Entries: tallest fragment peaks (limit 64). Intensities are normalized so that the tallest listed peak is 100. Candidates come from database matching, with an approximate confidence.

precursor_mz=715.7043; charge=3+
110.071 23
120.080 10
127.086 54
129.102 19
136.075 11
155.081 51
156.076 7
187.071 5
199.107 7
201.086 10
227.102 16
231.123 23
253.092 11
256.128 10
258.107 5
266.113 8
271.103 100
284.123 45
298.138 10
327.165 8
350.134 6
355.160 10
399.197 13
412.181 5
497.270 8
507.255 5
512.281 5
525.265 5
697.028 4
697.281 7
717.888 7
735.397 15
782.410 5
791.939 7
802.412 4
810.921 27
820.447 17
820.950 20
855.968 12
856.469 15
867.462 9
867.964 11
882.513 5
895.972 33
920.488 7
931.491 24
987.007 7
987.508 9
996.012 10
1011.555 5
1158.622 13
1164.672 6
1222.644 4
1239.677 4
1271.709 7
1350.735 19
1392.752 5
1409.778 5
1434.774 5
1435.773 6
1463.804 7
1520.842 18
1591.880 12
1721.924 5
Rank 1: GPEAGLGEYLFERLTLKHD 0.99
Monoisotopic mass: 2144.0902 Da | Precursor error: +0.4 ppm | Cleavages seen: 14 of 18 | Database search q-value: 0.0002 | Source protein: Ferritin light chain (FTL, P02792) | Order not shown by the fragments: G1-P2, R13-T15, H18-D19
Fragment ions: imm H 110.071; imm F 120.080; a2 127.086; imm Y 136.075; b2 155.081; int. GE 187.071; int. PE-CO 199.107; int. EA 201.086; int. PE 227.102; y2-H2O 253.092; a3 256.128; int. EAG 258.107; b3-H2O 266.113; y2 271.103; b3 284.123; int. PEA 298.138; a4 327.165; int. GEY 350.134; b4 355.160; y3 399.197; b5 412.181; y8-H2O++ 497.270; b6-H2O 507.255; y4 512.281; b6 525.265; y11++ 717.888; y12++ 782.410; y13-NH3++ 802.412; y13++ 810.921; y14++ 867.462; y14++ isotope 867.964; y7 882.513; y15++ 895.972; y16++ 931.491; y17-H2O++ 987.007; y17-NH3++ 987.508; y17++ 996.012; y8 1011.555; y9 1158.622; y10 1271.709; y11 1434.774; y11 isotope 1435.773

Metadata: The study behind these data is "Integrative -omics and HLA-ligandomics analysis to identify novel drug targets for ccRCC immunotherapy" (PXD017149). Species sampled: Homo sapiens. HLA ligandomics of clear cell renal cell carcinoma tumors, paired non-tumor kidney tissue and benign tissues was used to find tumor-exclusive HLA-presented peptides. These were intersected with ccRCC-enriched pathway genes from transcriptomics to propose immunotherapy targets. These peptides were analyzed without prior protease digestion. Peptides were fragmented with HCD and the spectra were recorded on LTQ Orbitrap.